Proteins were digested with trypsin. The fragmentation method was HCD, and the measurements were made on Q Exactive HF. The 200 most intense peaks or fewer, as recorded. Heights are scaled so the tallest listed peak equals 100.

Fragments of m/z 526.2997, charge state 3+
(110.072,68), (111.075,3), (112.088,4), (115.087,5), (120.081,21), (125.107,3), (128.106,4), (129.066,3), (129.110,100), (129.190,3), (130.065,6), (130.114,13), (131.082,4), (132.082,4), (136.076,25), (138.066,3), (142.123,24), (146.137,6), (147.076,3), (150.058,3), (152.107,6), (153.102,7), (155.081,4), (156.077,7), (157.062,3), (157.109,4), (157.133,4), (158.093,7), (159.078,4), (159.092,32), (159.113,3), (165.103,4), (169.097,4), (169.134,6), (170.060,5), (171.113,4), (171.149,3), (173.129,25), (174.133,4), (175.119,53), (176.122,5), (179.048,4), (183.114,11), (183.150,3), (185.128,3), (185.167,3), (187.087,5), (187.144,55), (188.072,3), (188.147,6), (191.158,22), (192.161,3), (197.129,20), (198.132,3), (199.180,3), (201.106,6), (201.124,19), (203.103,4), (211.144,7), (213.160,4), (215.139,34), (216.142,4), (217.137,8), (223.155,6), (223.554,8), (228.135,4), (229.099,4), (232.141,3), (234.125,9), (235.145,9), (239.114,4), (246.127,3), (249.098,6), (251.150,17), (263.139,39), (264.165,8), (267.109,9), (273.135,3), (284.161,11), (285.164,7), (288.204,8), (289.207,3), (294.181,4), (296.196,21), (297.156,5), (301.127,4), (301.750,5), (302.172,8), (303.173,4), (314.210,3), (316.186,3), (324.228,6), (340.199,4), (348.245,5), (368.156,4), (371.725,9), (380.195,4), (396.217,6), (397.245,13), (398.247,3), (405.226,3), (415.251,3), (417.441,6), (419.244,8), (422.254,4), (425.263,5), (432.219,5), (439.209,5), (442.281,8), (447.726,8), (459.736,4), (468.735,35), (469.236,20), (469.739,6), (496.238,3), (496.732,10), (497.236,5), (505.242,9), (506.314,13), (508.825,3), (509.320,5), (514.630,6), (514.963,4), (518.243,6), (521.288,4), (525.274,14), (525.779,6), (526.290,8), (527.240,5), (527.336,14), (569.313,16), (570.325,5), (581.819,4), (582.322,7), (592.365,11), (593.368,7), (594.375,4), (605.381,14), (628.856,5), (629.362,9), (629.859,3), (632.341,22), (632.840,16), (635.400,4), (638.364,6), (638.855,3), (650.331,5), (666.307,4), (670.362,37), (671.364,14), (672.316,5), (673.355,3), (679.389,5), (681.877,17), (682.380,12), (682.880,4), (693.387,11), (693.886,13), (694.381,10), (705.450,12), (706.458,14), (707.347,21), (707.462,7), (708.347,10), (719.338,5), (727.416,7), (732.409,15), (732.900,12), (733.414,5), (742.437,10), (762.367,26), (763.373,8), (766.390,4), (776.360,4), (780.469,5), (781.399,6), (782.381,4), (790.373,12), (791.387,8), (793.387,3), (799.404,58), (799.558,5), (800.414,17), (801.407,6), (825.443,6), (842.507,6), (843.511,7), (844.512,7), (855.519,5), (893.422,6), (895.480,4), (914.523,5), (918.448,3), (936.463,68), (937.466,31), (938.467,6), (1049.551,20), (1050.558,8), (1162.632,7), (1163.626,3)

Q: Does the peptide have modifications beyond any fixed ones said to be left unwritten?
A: No reportable modification.

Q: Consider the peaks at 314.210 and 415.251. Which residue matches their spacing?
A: The peaks are 101.041 apart, matching threonine (T) with residue mass 101.048.

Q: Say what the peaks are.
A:
m/z 110.072: immonium H
m/z 111.075: immonium H M+1
m/z 112.088: immonium R-NH3
m/z 131.082: TG-CO internal
m/z 157.109: y(1)-H2O
m/z 158.093: y(1)-NH3
m/z 159.078: TG internal
m/z 173.129: TV-CO internal
m/z 174.133: TV-CO internal M+1
m/z 175.119: y(1)
m/z 176.122: y(1) M+1
m/z 183.114: TV-H2O internal
m/z 187.144: a(2)
m/z 188.147: a(2) M+1
m/z 197.129: b(2)-H2O
m/z 198.132: b(2)-H2O M+1
m/z 201.124: TV internal
m/z 215.139: b(2)
m/z 216.142: b(2) M+1
m/z 223.155: LH-CO internal
m/z 239.114: HE-CO internal
m/z 249.098: HE-H2O internal
m/z 251.150: LH internal
m/z 267.109: HE internal
m/z 284.161: TVT-H2O internal
m/z 288.204: y(2)
m/z 289.207: y(2) M+1
m/z 296.196: b(3)-H2O
m/z 302.172: TVT internal
m/z 303.173: TVT internal M+1
m/z 314.210: b(3)
m/z 368.156: HET internal
m/z 380.195: LHE internal
m/z 397.245: b(4)-H2O
m/z 398.247: b(4)-H2O M+1
m/z 415.251: b(4)
m/z 425.263: y(3)
m/z 459.736: y(8)-H2O(2+)
m/z 468.735: y(8)(2+)
m/z 469.236: y(8)(2+) M+1
m/z 469.739: y(8)(2+) M+2
m/z 569.313: y(5)
m/z 581.819: y(10)(2+)
m/z 632.341: y(11)(2+)
m/z 632.840: y(11)(2+) M+1
m/z 670.362: y(6)
m/z 671.364: y(6) M+1
m/z 681.877: y(12)(2+)
m/z 682.380: y(12)(2+) M+1
m/z 682.880: y(12)(2+) M+2
m/z 732.409: y(13)(2+)
m/z 781.399: y(7)-H2O
m/z 782.381: y(7)-NH3
m/z 799.404: y(7)
m/z 800.414: y(7) M+1
m/z 918.448: y(8)-H2O
m/z 936.463: y(8)
m/z 937.466: y(8) M+1
m/z 938.467: y(8) M+2
m/z 1049.551: y(9)
m/z 1050.558: y(9) M+1
m/z 1162.632: y(10)
m/z 1163.626: y(10) M+1

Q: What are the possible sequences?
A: {"ITVTLLHETGSHIR": "near certain, 99%"}

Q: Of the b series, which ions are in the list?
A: b2, b3 and b4.

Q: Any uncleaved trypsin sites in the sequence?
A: No missed cleavages.

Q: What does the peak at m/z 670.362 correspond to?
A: The ion at m/z 670.362 is y(6), corresponding to the last 6 residues (TGSHIR), charge 1+.

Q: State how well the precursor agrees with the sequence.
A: A theoretical m/z of 526.2984 puts the error at +2.5 ppm.